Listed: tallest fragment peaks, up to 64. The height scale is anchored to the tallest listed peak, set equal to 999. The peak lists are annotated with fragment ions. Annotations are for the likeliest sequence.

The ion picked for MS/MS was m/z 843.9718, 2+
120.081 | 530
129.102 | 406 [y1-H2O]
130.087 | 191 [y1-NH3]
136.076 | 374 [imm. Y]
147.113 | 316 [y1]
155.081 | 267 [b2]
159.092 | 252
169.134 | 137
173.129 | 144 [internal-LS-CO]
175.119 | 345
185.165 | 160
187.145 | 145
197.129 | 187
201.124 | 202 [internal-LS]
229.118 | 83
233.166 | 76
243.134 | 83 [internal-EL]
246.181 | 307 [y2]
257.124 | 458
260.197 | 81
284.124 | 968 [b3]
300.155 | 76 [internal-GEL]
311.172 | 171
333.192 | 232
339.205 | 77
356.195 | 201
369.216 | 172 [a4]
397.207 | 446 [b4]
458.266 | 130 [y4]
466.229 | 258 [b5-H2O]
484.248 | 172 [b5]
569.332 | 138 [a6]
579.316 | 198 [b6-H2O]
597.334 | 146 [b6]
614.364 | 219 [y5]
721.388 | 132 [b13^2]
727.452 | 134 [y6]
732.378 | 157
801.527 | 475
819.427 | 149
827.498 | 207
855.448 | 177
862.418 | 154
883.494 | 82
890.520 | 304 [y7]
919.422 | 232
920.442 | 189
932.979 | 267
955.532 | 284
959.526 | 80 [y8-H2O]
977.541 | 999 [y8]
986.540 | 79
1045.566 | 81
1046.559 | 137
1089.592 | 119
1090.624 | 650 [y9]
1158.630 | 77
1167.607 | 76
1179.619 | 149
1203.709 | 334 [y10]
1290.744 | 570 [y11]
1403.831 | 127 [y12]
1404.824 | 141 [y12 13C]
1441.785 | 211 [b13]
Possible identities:
1. PGELSLLSYIRPDVK (confident)
Modified residues: none
Bonds covered: 12 of 14
Precursor neutral mass: 1685.929 Da
Stretches of unproven order: P1-G2, P12-D13

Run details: Derived from Homo sapiens. Recorded for this sample: run type: fraction series; strain: HEK293; material: cells; dose: 250 µg peptide; fraction: 06. Protease for the digest: trypsin. MS2 fragmentation method: HCD.